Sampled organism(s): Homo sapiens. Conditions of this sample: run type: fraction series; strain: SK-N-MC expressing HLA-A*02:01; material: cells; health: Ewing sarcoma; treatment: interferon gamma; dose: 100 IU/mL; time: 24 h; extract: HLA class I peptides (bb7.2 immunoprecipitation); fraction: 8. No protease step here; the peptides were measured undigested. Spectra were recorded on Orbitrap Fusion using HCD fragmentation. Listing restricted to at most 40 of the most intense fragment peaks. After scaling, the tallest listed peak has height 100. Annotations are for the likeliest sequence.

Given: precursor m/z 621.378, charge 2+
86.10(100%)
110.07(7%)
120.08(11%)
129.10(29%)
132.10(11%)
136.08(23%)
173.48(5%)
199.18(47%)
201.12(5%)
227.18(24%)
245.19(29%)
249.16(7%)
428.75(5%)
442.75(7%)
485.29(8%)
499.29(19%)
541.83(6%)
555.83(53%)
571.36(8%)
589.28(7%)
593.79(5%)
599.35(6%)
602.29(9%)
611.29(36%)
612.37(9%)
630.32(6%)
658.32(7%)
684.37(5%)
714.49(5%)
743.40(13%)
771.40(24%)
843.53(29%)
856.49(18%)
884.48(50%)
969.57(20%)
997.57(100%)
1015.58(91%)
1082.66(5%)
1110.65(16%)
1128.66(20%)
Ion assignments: 132.10 = y1 +L, 245.19 = y2 +L, 714.49 = y6, 843.53 = y7 +E, 1015.58 = y9 +GD, 1128.66 = y10 +L, 227.18 = b2 +IL, 684.37 = b6, 771.40 = b7 +S, 884.48 = b8 +L, 442.75 = b8^2, 997.57 = b9 +L, 499.29 = b9^2, 1110.65 = b10 +L, 555.83 = b10^2, 199.18 = a2, 743.40 = a7, 856.49 = a8, 969.57 = a9, 1082.66 = a10, 612.37 = p-H2O^2, 201.12 = internal SL, 86.10 = L/I immonium
Call: ILGDERSLLLL [very strong]
Mods: none; Chemical formula: C56H100N14O17; Matched intensity: 79%; Backbone bonds with an ion: 9 of 10; Species: Homo sapiens; Residues the ladder does not order: G3-D4